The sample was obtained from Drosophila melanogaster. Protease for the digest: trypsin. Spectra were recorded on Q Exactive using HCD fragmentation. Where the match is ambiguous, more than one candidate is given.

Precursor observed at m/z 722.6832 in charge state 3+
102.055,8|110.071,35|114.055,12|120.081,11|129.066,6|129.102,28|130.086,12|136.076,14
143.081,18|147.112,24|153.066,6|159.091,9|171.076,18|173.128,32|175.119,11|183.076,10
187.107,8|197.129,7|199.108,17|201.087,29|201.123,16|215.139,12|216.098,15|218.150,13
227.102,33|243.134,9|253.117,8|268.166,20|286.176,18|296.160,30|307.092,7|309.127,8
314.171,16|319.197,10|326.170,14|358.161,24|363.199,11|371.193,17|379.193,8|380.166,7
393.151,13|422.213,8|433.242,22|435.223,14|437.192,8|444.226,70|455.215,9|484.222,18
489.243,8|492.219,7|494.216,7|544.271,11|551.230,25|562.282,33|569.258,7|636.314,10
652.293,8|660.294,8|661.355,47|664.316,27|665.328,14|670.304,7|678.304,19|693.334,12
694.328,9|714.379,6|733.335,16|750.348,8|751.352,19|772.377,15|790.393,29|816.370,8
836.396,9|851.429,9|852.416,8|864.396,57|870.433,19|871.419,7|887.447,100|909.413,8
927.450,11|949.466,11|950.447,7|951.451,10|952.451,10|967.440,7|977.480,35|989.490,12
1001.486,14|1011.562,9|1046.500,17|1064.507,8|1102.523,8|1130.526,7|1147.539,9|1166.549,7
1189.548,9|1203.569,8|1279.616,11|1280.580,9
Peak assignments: {"102.06": "imm. E", "110.07": "imm. H", "114.06": "b1", "129.10": "y1-H2O", "130.09": "y1-NH3", "147.11": "y1", "183.08": "b2-H2O", "199.11": "PE-CO internal", "201.09": "b2", "201.12": "y2-NH3", "216.10": "TN internal", "218.15": "y2", "227.10": "PE internal", "286.18": "a3", "296.16": "b3-H2O", "314.17": "b3", "319.20": "y3", "326.17": "PEV internal", "358.16": "EVE internal", "371.19": "b4", "380.17": "GGQH internal", "422.21": "HGNI internal", "433.24": "y4", "435.22": "y8-H2O 2+", "437.19": "QHGN internal", "444.23": "y8 2+", "455.22": "PEVE internal", "489.24": "b10 2+", "544.27": "y5-H2O", "562.28": "y5", "569.26": "PEVEN internal", "661.36": "y6", "670.30": "PEVENT internal", "693.33": "b7", "733.34": "b8-NH3", "750.35": "b8", "772.38": "y7-H2O", "790.39": "y7", "836.40": "a9", "864.40": "b9", "887.45": "y8", "977.48": "b10", "1001.49": "y9", "1046.50": "b11-H2O", "1064.51": "b11", "1147.54": "b12-H2O", "1279.62": "b13"}
Best match: [Acetyl]-ASLGGQHGNISTNPEVENTAK (firm)
Modified residues: acetylation on the N-terminus | Elemental formula: C89H144N28O35 | Calculated mass: 2165.0349 Da | Explained intensity: 62% | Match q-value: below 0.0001 | Order not shown by the fragments: G5-H7